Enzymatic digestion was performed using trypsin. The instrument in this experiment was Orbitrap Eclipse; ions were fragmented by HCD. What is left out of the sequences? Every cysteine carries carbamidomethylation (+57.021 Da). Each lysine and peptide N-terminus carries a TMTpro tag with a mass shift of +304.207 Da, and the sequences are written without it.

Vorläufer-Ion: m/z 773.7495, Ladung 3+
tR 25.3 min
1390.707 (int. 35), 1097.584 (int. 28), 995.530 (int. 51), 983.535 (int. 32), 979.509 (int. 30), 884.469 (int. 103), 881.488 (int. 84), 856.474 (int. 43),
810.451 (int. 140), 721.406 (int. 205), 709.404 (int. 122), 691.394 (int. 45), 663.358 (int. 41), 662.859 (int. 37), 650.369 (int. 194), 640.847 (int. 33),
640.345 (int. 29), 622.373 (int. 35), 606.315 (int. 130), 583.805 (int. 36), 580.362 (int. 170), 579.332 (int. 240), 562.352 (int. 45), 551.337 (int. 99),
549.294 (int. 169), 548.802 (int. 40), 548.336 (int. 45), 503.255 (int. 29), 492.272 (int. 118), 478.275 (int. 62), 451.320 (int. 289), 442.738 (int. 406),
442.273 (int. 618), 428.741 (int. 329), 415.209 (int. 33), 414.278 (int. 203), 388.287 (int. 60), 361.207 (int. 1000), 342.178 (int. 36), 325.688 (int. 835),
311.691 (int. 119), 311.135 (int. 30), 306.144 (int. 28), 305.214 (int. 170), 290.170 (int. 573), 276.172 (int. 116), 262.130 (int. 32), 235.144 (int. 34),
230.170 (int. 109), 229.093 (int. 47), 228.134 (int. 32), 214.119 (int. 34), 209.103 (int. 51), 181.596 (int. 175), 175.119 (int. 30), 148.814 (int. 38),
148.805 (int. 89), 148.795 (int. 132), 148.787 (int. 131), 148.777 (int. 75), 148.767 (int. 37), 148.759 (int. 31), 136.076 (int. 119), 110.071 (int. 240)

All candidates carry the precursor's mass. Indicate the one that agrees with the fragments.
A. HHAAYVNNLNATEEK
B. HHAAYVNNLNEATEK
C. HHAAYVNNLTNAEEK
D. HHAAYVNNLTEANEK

HHAAYVNNLNATEEK, choice A.

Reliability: 0.99
Peak labels: 451.320 = y1, 580.362 = y2, 709.404 = y3, 810.451 = y4, 881.488 = y5, 995.530 = y6, 442.273 = b1, 579.332 = b2, 290.170 = b2²⁺, 650.369 = b3, 325.688 = b3²⁺, 721.406 = b4, 361.207 = b4²⁺, 884.469 = b5, 442.738 = b5²⁺, 983.535 = b6, 492.272 = b6²⁺, 1097.584 = b7, 549.294 = b7²⁺, 606.315 = b8²⁺, 662.859 = b9²⁺, 562.352 = y2-H2O, 691.394 = y3-H2O, 414.278 = a1, 551.337 = a2, 622.373 = a3, 856.474 = a5, 209.103 = HA internal, 214.119 = VN internal, 228.134 = NL internal, 229.093 = NN internal, 306.144 = AAY internal, 342.178 = NNL internal, 110.071 = immonium H, 136.076 = immonium Y, 305.214 = whole tag, 663.358 = b9²⁺ 13C